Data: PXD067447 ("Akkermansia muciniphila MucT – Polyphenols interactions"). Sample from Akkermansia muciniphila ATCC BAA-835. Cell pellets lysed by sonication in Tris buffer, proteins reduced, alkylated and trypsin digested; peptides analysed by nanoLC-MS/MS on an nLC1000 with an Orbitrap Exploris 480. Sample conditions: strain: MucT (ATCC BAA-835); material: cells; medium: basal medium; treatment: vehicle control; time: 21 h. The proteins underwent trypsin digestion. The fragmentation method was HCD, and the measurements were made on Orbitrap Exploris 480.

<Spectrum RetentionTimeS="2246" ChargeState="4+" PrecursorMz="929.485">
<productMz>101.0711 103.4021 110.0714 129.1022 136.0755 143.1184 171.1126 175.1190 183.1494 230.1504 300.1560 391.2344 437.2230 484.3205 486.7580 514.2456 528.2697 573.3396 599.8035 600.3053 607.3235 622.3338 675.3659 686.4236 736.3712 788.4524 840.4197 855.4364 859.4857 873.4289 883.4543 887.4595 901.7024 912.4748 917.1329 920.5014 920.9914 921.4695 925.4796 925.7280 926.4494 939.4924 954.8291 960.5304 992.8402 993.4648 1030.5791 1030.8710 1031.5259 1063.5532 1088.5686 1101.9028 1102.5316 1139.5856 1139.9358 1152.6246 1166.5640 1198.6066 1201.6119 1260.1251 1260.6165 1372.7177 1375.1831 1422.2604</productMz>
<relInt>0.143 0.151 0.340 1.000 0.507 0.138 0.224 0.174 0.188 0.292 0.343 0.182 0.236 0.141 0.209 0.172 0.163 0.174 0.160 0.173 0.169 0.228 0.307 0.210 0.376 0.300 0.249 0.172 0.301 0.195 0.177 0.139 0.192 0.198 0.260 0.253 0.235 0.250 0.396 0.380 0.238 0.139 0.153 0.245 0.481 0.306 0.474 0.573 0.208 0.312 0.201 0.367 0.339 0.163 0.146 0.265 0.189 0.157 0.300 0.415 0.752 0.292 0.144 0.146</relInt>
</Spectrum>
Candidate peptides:
1. IGELDVLNITKPELWHERMEIPEVHNGYINR [90%]
Mods: none
Formula: C166H260N46O49S
Share of listed intensity explained: 32%
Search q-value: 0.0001
Protein match: Extracellular solute-binding protein family 5 (Amuc_1853, B2UN56)
Location: 361-391
Precursor neutral mass: 3713.911 Da
Fragment annotation: immonium H = 110.0714, immonium Y = 136.0755, a2 = 143.1184, b2 = 171.1126, y1 = 175.1190, b3 = 300.1560, y7++ = 437.2230, y8++ = 486.7580, b5 = 528.2697, y10++ = 599.8035, y10++ isotope = 600.3053, y5 = 622.3338, y6 = 736.3712, y20+++ = 840.4197, y14-H2O++ = 855.4364, y7 = 873.4289, b16-H2O++ = 920.9914, y10 = 1198.6066, y20++ = 1260.1251, y20++ isotope = 1260.6165